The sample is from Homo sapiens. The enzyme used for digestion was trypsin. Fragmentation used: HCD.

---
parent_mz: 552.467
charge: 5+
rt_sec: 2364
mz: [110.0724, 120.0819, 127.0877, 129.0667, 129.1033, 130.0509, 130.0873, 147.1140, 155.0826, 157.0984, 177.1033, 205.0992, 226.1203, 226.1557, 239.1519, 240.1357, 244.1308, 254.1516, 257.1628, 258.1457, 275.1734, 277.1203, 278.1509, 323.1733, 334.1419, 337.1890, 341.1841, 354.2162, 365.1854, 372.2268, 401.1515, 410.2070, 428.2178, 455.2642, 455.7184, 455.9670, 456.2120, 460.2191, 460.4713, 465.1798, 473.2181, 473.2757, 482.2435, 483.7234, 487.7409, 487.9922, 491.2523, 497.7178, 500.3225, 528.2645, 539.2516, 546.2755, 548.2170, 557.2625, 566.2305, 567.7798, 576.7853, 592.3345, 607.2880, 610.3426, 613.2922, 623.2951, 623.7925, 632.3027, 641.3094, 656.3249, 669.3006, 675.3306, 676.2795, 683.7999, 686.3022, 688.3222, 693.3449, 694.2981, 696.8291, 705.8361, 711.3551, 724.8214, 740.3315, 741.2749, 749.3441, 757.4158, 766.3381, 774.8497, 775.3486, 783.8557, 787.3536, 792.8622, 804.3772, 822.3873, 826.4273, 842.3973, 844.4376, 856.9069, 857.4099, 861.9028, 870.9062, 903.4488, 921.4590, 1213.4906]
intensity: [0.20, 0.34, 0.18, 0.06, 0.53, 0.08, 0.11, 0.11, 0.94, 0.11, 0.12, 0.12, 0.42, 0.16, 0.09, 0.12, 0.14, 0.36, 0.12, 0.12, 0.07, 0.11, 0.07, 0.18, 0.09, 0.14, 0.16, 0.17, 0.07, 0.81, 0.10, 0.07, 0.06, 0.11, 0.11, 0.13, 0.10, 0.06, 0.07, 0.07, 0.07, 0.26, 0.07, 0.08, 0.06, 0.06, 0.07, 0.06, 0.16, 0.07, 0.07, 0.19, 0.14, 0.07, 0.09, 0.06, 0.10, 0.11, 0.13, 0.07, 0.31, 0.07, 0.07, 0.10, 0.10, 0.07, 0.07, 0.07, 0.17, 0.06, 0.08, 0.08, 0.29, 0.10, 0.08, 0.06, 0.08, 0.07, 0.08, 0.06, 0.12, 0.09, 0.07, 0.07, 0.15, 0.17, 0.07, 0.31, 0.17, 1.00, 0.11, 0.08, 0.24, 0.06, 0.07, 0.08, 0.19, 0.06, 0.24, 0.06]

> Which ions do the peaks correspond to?
- immonium H, 110.07
- immonium F, 120.08
- int PG-CO, 127.09
- y1-H2O, 129.10
- y1-NH3, 130.09
- y1, 147.11
- int PG, 155.08
- int GV, 157.10
- int GF-CO, 177.10
- int GF, 205.10
- int PQ, 226.12
- b2-H2O, 239.15
- b2-NH3, 240.14
- int GVS, 244.13
- int VPG, 254.15
- b2, 257.16
- y2-NH3, 258.15
- y2, 275.17
- int FE, 277.12
- int GFE, 334.14
- b3-NH3, 341.18
- y3-H2O, 354.22
- y3, 372.23
- int PGVSS, 428.22
- y4-H2O, 455.26
- int SFHT, 473.22
- y4, 473.28
- y8-H2O²⁺, 482.24
- y8²⁺, 491.25
- b5-H2O, 528.26
- b5, 546.28
- int PGVSSE, 557.26
- y10-H2O²⁺, 567.78
- y10²⁺, 576.79
- y17³⁺, 613.29
- y11-H2O²⁺, 632.30
- y11²⁺, 641.31
- b6-H2O, 675.33
- b6, 693.34
- y12-H2O²⁺, 696.83
- y12²⁺, 705.84
- y13²⁺, 749.34
- y14-H2O²⁺, 783.86
- y14²⁺, 792.86
- b7-H2O, 804.38
- b7, 822.39
- y7-H2O, 826.43
- y15²⁺, 842.40
- y7, 844.44
- y16-H2O²⁺, 861.90
- y16²⁺, 870.91
- b8-H2O, 903.45
- b8, 921.46

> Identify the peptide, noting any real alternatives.
KQTMGFEVPGVSSEENGHSFHTPQK (0.99)

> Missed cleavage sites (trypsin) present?
1 (after K1).

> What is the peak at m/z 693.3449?
The ion observed at m/z 693.3449 is b6. It represents the first 6 residues (KQTMGF), charge 1+.